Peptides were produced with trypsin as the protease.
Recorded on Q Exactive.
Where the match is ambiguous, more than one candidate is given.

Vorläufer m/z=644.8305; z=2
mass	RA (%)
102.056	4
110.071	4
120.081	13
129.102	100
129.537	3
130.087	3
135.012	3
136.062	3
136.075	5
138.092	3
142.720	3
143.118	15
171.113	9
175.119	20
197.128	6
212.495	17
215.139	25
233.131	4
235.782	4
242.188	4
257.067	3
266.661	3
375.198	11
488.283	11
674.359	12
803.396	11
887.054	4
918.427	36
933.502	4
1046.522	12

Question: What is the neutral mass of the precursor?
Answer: Subtract 1.00728 from the m/z and multiply the result by 2: 1287.646 Da.

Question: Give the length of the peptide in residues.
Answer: Its length is 10 residues.

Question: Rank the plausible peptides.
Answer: ELKDEWLAER
ID confidence: confident, 99%

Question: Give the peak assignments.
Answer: y1 = 175.119 | y3 = 375.198 | y4 = 488.283 | y5 = 674.359 | y6 = 803.396 | y7 = 918.427 | y8 = 1046.522 | a1 = 102.056 | a2 = 215.139

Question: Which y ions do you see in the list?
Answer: y1, y3, y4, y5, y6, y7 and y8.

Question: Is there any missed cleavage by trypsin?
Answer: The sequence shows 1: after K3.